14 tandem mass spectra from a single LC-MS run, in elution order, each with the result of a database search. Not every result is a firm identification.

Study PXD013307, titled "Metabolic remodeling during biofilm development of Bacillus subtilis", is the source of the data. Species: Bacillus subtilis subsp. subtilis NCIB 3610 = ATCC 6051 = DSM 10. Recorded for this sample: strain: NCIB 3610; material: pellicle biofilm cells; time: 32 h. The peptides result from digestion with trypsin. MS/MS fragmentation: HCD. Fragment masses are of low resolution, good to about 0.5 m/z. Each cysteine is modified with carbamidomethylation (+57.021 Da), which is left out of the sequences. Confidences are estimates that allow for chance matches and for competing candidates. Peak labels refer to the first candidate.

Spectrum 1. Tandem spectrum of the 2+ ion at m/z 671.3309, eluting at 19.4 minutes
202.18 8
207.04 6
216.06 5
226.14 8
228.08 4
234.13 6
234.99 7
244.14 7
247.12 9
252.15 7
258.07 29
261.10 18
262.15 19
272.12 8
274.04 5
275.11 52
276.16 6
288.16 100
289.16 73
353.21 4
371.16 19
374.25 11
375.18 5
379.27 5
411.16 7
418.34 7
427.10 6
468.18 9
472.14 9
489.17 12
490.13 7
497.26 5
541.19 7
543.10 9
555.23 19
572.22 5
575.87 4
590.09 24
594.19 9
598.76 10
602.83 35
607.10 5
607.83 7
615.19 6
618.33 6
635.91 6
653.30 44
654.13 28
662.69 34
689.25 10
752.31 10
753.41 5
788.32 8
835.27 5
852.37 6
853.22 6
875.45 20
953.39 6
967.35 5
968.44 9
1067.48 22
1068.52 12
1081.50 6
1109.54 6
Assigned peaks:
* 261.10 = y(2) +NK
* 374.25 = y(3) +L
* 489.17 = y(4) +N[+0.9840]
* 590.09 = y(5) +T
* 689.25 = y(6) +V
* 852.37 = y(7) +Y
* 953.39 = y(8) +T
* 1067.48 = y(9) +N
* 602.83 = y(10)++ +H
* 275.11 = b(2) +HH
* 653.30 = b(5) +NTY
* 752.31 = b(6) +V
* 853.22 = b(7) +T
* 968.44 = b(8) +N[+0.9840]
* 1081.50 = b(9) +L
* 244.14 = y(2)-NH3
* 572.22 = y(5)-H2O
* 468.18 = y(8)-H2O++
* 371.16 = b(3)-H2O
* 247.12 = a(2)
* 472.14 = b(4)-H2O or y(4)-NH3
* 662.69 = precursor-H2O++
* 753.41 = b(6) isotope
* 1068.52 = y(9) isotope
Leading candidate: HHNTYVTN[+0.9840]LNK
Confidence: 0.95
Mods: deamidation on N8 | Calculated mass: 1340.6473 Da | Backbone bonds with an ion: 9 of 10 | Species: Bacillus subtilis | Order not shown by the fragments: N10-K11

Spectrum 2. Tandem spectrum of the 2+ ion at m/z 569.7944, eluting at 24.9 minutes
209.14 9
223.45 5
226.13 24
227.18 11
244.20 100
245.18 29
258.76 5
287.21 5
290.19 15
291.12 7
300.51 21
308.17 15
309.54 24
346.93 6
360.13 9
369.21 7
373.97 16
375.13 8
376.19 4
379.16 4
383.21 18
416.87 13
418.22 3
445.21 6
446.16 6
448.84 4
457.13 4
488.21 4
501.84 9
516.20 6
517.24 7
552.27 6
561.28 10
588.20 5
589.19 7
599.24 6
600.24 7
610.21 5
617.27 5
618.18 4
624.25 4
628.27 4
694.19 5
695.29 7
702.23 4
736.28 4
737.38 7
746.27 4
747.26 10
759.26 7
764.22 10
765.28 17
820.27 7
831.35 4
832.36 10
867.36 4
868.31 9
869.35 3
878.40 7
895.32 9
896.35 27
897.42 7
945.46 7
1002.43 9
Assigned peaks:
* 244.20 = y(2) +PK
* 694.19 = y(6)
* 831.35 = y(7) +H
* 308.17 = b(3) +HGL
* 445.21 = b(4) +H
* 516.20 = b(5) +A
* 617.27 = b(6) +T
* 764.22 = b(7) +F
* 895.32 = b(8) +M
* 226.13 = y(2)-H2O
* 290.19 = b(3)-H2O
* 599.24 = b(6)-H2O
* 746.27 = b(7)-H2O
Leading candidate: HGLHATFMPK
Confidence: 0.99
Mods: none | Calculated mass: 1137.5753 Da | Backbone bonds with an ion: 6 of 9 | Species: Bacillus subtilis | Order not shown by the fragments: H1-L3, P9-K10

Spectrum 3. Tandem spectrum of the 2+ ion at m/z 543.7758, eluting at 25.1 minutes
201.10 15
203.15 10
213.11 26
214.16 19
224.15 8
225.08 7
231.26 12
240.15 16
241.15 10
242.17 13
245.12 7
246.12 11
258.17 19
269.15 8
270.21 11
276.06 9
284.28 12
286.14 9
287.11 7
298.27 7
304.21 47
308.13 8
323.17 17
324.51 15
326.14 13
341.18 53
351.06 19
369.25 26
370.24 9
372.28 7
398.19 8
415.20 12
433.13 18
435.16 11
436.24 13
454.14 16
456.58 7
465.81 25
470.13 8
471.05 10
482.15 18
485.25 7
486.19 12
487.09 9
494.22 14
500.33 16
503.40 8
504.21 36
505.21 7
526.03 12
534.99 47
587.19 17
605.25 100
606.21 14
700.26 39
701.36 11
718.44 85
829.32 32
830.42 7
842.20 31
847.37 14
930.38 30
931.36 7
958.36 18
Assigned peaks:
* 304.21 = y(2) +ER
* 433.13 = y(3) +E
* 504.21 = y(4) +A
* 605.25 = y(5) +T
* 718.44 = y(6) +L
* 847.37 = y(7) +E
* 930.38 = y(8) +T[-18.0106]
* 465.81 = y(8)++
* 240.15 = b(3) +GVT[-18.0106]
* 369.25 = b(4) +E
* 482.15 = b(5) +L
* 286.14 = y(2)-H2O
* 486.19 = y(4)-H2O
* 351.06 = b(4)-H2O
* 341.18 = a(4)
* 415.20 = y(3)-H2O or y(7)-H2O++
* 534.99 = precursor-H2O++
* 370.24 = b(4) isotope
* 505.21 = y(4) isotope
* 606.21 = y(5) isotope
* 931.36 = y(8) isotope
Leading candidate: GVT[-18.0106]ELTAEER
Confidence: 0.65
Other possibilities: GVTE[-18.0106]LTAEER (0.25); another sequence or form (0.10)
Same sequence; the site is what is uncertain.
Species: Bacillus subtilis

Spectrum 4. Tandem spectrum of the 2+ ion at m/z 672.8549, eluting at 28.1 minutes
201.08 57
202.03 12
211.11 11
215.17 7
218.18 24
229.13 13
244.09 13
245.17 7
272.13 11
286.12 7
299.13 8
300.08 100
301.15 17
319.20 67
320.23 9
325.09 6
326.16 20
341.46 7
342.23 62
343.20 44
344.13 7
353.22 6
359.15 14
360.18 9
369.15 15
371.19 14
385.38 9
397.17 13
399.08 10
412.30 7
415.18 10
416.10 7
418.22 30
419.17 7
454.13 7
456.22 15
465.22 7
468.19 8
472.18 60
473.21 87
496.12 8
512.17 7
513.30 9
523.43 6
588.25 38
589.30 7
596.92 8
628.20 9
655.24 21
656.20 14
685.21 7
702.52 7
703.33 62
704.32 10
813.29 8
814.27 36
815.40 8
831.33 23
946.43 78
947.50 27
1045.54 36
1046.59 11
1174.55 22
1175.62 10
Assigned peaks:
* 218.18 = y(2) +AK
* 319.20 = y(3) +T
* 418.22 = y(4) +V
* 588.25 = y(6) +GL
* 703.33 = y(7) +N[+0.9840]
* 831.33 = y(8) +Q
* 946.43 = y(9) +D
* 1045.54 = y(10) +V
* 523.43 = y(10)++
* 1174.55 = y(11) +E
* 300.08 = b(3) +VAE
* 399.08 = b(4) +V
* 814.27 = b(8)
* 201.08 = y(2)-NH3
* 513.30 = y(5)-H2O
* 685.21 = y(7)-H2O
* 496.12 = b(5)-H2O
* 272.13 = a(3)
* 371.19 = a(4)
* 419.17 = y(4) isotope
* 589.30 = y(6) isotope
* 704.32 = y(7) isotope
* 815.40 = b(8) isotope
* 947.50 = y(9) isotope
* 1046.59 = y(10) isotope
* 1175.62 = y(11) isotope
Leading candidate: VAEVDQN[+0.9840]GLVTAK
Confidence: 0.90
Mods: deamidation on N7 | Calculated mass: 1343.6933 Da | Backbone bonds with an ion: 10 of 12 | Species: Bacillus subtilis | Order not shown by the fragments: V1-A2, A12-K13

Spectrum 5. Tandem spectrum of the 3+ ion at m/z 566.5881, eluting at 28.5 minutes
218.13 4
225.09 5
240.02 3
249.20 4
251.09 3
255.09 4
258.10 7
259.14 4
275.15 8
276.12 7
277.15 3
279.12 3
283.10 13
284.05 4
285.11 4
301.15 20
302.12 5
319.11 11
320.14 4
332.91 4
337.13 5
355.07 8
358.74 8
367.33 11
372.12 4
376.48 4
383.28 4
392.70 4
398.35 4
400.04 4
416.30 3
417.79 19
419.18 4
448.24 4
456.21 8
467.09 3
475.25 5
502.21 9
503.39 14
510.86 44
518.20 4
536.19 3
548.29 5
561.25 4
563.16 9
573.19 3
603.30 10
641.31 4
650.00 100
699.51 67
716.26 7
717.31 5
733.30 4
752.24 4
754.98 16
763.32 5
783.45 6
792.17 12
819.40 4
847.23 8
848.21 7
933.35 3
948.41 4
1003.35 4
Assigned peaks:
* 417.79 = y(6)++
* 475.25 = y(7)++ +D
* 650.00 = y(10)++ +YDA
* 699.51 = y(11)++ +V
* 763.32 = y(12)++ +Q
* 792.17 = y(13)++ +G
* 301.15 = b(3) +N[+0.9840]GQ
* 400.04 = b(4) +V
* 258.10 = y(2)-H2O
* 503.39 = y(12)-H2O+++
* 283.10 = b(3)-H2O
* 510.86 = y(8)++ or b(9)++
* 563.16 = y(4) or b(5)
Leading candidate: N[+0.9840]GQVYDADRDTWTR
Confidence: 0.95
Mods: deamidation on N1 | Calculated mass: 1696.7441 Da | Backbone bonds with an ion: 6 of 13 | Species: Bacillus subtilis | Order not shown by the fragments: Y5-A7, R9-R14

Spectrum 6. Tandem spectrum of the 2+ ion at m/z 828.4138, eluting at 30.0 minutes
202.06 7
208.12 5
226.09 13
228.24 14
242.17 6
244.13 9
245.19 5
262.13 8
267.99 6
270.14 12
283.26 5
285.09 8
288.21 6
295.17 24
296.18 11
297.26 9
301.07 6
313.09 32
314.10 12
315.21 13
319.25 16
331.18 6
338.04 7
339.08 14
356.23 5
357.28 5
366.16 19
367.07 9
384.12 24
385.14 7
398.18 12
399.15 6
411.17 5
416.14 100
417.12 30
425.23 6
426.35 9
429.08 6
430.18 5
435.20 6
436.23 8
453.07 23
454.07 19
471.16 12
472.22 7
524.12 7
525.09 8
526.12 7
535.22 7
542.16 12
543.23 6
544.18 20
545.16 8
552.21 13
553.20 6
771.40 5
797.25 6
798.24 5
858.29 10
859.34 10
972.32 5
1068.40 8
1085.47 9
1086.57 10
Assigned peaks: no ion series assigned
Leading candidate: no reliable match

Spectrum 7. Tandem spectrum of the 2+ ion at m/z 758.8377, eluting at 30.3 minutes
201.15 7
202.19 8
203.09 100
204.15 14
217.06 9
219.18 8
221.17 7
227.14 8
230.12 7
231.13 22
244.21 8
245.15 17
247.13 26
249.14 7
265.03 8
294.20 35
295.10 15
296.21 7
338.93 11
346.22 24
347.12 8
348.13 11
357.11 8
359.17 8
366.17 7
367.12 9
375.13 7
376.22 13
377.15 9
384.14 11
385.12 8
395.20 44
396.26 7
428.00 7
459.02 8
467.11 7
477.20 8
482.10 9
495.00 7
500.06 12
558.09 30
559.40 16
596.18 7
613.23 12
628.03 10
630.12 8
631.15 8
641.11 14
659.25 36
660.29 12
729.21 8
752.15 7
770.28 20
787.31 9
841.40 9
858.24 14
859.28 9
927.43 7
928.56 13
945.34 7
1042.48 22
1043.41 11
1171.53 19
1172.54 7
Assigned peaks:
* 294.20 = y(2) +FK
* 395.20 = y(3) +T
* 558.09 = y(4) +Y
* 787.31 = y(6) +QT
* 945.34 = y(8) +SA
* 1042.48 = y(9) +N[-17.0265]
* 1171.53 = y(10) +E
* 231.13 = b(2) +VM
* 346.22 = b(3) +D
* 858.24 = b(8)
* 841.40 = y(7)-NH3
* 927.43 = y(8)-H2O
* 203.09 = a(2)
* 659.25 = b(6) or y(5)
* 396.26 = y(3) isotope
* 859.28 = b(8) isotope
* 1043.41 = y(9) isotope
* 1172.54 = y(10) isotope
Leading candidate: VMDEN[-17.0265]SAQTYTFK
Confidence: 0.45
Other possibilities: VMDENSAQ[-17.0265]TYTFK (0.30); another sequence or form (0.25)
Same sequence; the site is what is uncertain.

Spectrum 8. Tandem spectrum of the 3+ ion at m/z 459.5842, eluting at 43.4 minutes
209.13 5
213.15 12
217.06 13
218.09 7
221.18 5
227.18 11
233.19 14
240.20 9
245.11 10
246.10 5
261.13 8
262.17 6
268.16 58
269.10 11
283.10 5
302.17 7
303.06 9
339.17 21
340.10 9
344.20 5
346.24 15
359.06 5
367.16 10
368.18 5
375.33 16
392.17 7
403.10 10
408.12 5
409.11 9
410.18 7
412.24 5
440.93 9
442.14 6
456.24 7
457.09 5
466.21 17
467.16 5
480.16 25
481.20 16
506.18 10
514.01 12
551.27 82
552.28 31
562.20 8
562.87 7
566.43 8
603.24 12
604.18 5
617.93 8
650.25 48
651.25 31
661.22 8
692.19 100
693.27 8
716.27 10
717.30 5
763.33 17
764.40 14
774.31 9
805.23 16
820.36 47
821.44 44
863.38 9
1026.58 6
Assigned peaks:
* 303.06 = y(3) +GVK
* 466.21 = y(4) +Y
* 603.24 = y(5) +H
* 302.17 = y(5)++
* 716.27 = y(6) +L
* 863.38 = y(7) +F
* 1026.58 = y(8) +Y
* 562.20 = y(9)++ +P
* 375.33 = y(9)+++
* 403.10 = y(10)+++ +T[-18.0106]
* 661.22 = b(6)
* 774.31 = b(7) +L
* 456.24 = b(8)++ +H
* 566.43 = b(10)++ +YG
* 514.01 = y(8)++ or b(5)
* 467.16 = y(4) isotope
* 604.18 = y(5) isotope
* 717.30 = y(6) isotope
Leading candidate: GLT[-18.0106]PYFLHYGVK
Confidence: 0.40
Other possibilities: another sequence or form (0.60)

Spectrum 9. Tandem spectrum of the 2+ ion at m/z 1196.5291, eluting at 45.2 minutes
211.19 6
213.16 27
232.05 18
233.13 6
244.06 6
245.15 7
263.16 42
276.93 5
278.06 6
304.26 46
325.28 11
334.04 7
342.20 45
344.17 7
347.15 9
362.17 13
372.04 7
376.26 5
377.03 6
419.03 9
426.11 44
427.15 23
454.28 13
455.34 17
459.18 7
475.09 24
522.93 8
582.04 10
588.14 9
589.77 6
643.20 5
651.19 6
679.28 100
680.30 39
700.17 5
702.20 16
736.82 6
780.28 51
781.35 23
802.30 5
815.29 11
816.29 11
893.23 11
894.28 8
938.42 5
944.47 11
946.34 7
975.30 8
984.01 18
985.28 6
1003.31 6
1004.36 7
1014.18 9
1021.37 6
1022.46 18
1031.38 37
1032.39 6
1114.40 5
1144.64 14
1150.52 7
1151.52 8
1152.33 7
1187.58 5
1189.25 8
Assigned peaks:
* 304.26 = y(2) +ER
* 419.03 = y(3) +D
* 582.04 = y(4) +Y
* 679.28 = y(5) +P
* 780.28 = y(6) +T
* 893.23 = y(7) +I
* 1021.37 = y(8) +Q
* 1150.52 = y(9) +E
* 263.16 = b(2) +M[+15.9949]D
* 426.11 = b(3) +Y
* 1004.36 = y(8)-NH3
* 245.15 = b(2)-H2O
* 680.30 = y(5) isotope
* 781.35 = y(6) isotope
Leading candidate: M[+15.9949]DYPLNEQSFEQITPYDER via the M+1 peak
Confidence: 0.75
Other possibilities: M[+15.9949]DYPLN[+0.9840]EQSFEQITPYDER (0.15); M[+15.9949]DYPLNEQSFEQ[+0.9840]ITPYDER (0.05)
Deamidation and a 13C precursor both add about 1 Da.
Species: Bacillus subtilis

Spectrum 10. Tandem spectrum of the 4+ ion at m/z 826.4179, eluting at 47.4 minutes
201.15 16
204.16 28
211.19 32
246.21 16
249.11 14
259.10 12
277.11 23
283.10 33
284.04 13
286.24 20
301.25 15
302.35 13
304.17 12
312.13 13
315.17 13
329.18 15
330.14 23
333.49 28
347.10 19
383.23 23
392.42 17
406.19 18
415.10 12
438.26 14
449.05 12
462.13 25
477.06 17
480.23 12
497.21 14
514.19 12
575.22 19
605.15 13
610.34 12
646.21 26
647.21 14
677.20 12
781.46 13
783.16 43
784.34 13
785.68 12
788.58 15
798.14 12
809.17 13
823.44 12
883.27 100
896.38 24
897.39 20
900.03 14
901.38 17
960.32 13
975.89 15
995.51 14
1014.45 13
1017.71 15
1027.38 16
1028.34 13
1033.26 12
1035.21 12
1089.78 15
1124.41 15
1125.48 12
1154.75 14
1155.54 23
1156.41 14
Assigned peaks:
* 204.16 = y(2) +GK
* 462.13 = y(4) +EE
* 575.22 = y(5) +I
* 646.21 = y(6) +A
* 783.16 = y(7) +H
* 1027.38 = y(9) +ML
* 514.19 = y(9)++
* 1155.54 = y(10) +Q
* 883.27 = y(16)++
* 975.89 = y(18)++ +GK
* 1089.78 = y(20)++ +ID
* 347.10 = b(3) +AKF
* 605.15 = b(5) +EE
* 995.51 = b(9)
* 1124.41 = b(10) +E
* 960.32 = b(18)++
* 1017.71 = b(19)++ +N
* 330.14 = b(3)-NH3
* 896.38 = y(8) or b(8)
* 647.21 = y(6) isotope
* 784.34 = y(7) isotope
* 1028.34 = y(9) isotope
* 1125.48 = b(10) isotope
* 1156.41 = y(10) isotope
Leading candidate: AKFEEAYGVEIDGKPGLDNIQMLHAIEEGK via the M+1 peak
Confidence: 0.90
Other possibilities: AKFEEAYGVEIDGKPGLDN[+0.9840]IQMLHAIEEGK (0.05)
Deamidation and a 13C precursor both add about 1 Da.
Mods: none | Calculated mass: 3300.6336 Da | Backbone bonds with an ion: 15 of 29 | Species: Bacillus subtilis | Order not shown by the fragments: A1-F3, A6-V9, I11-D12, G13-K14, P15-D18, M22-L23, G29-K30

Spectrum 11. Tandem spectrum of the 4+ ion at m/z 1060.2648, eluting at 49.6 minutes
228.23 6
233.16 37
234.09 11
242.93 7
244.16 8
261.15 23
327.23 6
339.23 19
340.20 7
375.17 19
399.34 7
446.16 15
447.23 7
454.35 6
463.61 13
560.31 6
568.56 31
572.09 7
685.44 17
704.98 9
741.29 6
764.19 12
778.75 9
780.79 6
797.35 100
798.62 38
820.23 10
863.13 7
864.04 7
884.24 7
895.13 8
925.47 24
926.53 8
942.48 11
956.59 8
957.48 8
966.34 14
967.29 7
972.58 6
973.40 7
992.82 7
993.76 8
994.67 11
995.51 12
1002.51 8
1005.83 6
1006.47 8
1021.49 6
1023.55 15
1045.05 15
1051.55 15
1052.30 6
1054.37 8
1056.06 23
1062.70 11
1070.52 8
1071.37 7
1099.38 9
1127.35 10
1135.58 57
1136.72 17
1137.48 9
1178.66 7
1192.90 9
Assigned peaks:
* 797.35 = y(7)
* 399.34 = y(7)++
* 925.47 = y(8) +K
* 1135.58 = y(10) +PL
* 568.56 = y(10)++
* 704.98 = y(13)++ +ATT
* 942.48 = y(17)++
* 1006.47 = y(18)++ +K
* 1070.52 = y(19)++ +E
* 1127.35 = y(20)++ +I
* 1002.51 = y(25)+++
* 261.15 = b(2) +FL
* 375.17 = b(3) +N
* 446.16 = b(4) +A
* 973.40 = b(8)
* 685.44 = b(11)++ +MQH
* 778.75 = b(12)++ +W
* 992.82 = b(15)++ +WNE
* 327.23 = y(3)-H2O
* 1021.49 = y(9)-NH3
* 233.16 = a(2)
* 926.53 = y(8) isotope
* 1136.72 = y(10) isotope
Leading candidate: FLNACTEHMQHWWNEIEKDETEATTPLKPQQVVAR via the M+1 peak
Confidence: 0.95
Mods: only the fixed ones | Calculated mass: 4236.0157 Da | Backbone bonds with an ion: 15 of 34 | Species: Bacillus subtilis | Order not shown by the fragments: F1-L2, C5-H8, M9-Q10, W13-E15, D19-E22, A23-T25, P26-L27, P29-R35

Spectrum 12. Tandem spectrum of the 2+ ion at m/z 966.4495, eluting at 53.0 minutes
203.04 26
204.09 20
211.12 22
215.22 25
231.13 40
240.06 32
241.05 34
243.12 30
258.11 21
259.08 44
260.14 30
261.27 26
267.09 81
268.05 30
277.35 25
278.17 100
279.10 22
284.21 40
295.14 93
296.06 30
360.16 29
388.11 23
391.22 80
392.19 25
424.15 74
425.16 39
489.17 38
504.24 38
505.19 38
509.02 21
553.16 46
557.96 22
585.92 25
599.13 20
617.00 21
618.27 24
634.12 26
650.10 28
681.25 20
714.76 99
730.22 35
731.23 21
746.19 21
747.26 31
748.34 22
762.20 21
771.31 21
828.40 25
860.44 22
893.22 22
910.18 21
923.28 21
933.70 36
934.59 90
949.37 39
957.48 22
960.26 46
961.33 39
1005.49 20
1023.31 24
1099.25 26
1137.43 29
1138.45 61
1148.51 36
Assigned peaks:
* 278.17 = y(2) +MK
* 391.22 = y(3) +L
* 504.24 = y(4) +L
* 1137.43 = y(9)
* 295.14 = b(2) +M[+15.9949]F
* 424.15 = b(3) +E
* 553.16 = b(4) +E
* 681.25 = b(5) +K
* 1005.49 = y(8)-NH3
* 267.09 = a(2)
* 392.19 = y(3) isotope
Leading candidate: M[+15.9949]FEEKLDEMEELLMK via the M+1 peak
Confidence: 0.99
Mods: oxidation on M1 | Calculated mass: 1929.8774 Da | Backbone bonds with an ion: 8 of 14 | Species: Bacillus subtilis | Order not shown by the fragments: M1-F2, D7-E11, M14-K15

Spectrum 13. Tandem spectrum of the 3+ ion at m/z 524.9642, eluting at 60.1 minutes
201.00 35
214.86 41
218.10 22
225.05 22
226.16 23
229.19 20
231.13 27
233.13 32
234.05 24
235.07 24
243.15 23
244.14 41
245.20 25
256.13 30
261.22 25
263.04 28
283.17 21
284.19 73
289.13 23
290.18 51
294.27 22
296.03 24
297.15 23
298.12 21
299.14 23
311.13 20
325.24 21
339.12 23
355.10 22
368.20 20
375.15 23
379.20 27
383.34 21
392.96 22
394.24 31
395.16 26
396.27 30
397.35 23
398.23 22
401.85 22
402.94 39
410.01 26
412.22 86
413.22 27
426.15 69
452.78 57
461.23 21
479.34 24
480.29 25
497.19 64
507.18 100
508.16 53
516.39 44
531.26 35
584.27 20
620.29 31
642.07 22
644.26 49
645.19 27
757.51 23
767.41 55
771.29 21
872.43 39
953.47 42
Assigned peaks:
* 218.10 = y(2) +AK
* 289.13 = y(3) +A
* 531.26 = y(5) +EL
* 644.26 = y(6) +I
* 757.51 = y(7) +I
* 379.20 = y(7)++
* 872.43 = y(8) +D
* 642.07 = y(12)++
* 290.18 = b(3) +TGM
* 402.94 = b(4) +L
* 645.19 = y(6) isotope
Leading candidate: TGMLPTVDIIELAAK via the M+1 peak
Confidence: 0.99
Mods: none | Calculated mass: 1570.8640 Da | Backbone bonds with an ion: 8 of 14 | Species: Bacillus subtilis | Order not shown by the fragments: T1-M3, P5-V7, E11-L12, A14-K15

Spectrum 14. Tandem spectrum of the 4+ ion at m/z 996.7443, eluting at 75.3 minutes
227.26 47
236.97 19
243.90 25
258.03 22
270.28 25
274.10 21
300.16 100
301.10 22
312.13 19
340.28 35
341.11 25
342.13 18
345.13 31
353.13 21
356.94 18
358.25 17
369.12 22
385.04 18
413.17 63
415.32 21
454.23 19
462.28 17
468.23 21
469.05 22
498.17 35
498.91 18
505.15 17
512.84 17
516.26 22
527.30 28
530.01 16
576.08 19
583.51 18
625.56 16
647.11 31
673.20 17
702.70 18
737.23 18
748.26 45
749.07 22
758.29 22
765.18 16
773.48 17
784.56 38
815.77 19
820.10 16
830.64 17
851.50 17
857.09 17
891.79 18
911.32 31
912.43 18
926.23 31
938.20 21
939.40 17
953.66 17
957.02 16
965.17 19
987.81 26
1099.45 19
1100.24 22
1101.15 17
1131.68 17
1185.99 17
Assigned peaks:
* 274.10 = y(2) +VR
* 345.13 = y(3) +A
* 505.15 = y(4) +C
* 576.08 = y(5) +A
* 647.11 = y(6) +A
* 748.26 = y(7) +T
* 911.32 = y(8) +Y
* 1099.45 = y(10) +TS
* 784.56 = y(14)++
* 300.16 = b(3) +DAI
* 413.17 = b(4) +I
* 773.48 = b(14)++
* 749.07 = y(7) isotope
* 912.43 = y(8) isotope
Leading candidate: DAIIINGINYYSHAIESAVEELPEIETSYTAACAVR via the M+1 peak
Confidence: 0.80
Other possibilities: DAIIIN[+0.9840]GINYYSHAIESAVEELPEIETSYTAACAVR (0.05)
Deamidation and a 13C precursor both add about 1 Da.
Species: Bacillus subtilis